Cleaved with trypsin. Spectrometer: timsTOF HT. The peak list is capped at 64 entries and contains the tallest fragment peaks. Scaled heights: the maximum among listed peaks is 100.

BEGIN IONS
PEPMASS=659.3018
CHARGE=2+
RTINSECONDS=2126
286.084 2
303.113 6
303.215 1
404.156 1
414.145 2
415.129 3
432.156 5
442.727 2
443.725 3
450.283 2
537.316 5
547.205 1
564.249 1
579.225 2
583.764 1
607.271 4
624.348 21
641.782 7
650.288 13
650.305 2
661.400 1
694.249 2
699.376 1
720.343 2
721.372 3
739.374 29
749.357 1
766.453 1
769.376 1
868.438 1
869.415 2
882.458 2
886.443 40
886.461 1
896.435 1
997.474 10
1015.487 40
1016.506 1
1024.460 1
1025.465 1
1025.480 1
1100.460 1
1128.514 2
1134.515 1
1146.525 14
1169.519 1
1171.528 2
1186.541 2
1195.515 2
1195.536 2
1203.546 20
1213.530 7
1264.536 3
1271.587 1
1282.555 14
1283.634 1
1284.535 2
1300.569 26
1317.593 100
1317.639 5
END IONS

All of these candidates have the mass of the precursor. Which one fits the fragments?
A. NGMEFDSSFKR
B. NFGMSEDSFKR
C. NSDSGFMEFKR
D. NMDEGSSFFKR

The answer is NGMEFDSSFKR, option A.

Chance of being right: 99%
Peak identities:
mz,ion
286.084,b3-17
303.113,b3
303.215,y2
414.145,b4-18
415.129,b4-17
432.156,b4
443.725,y7^2
450.283,y3
537.316,y4
579.225,b5
624.348,y5
650.288,precursor-18^2
694.249,b6
739.374,y6
868.438,y7-18
869.415,y7-17
886.443,y7
997.474,y8-18
1015.487,y8
1128.514,y9-18
1146.525,y9
1203.546,y10
1317.593,precursor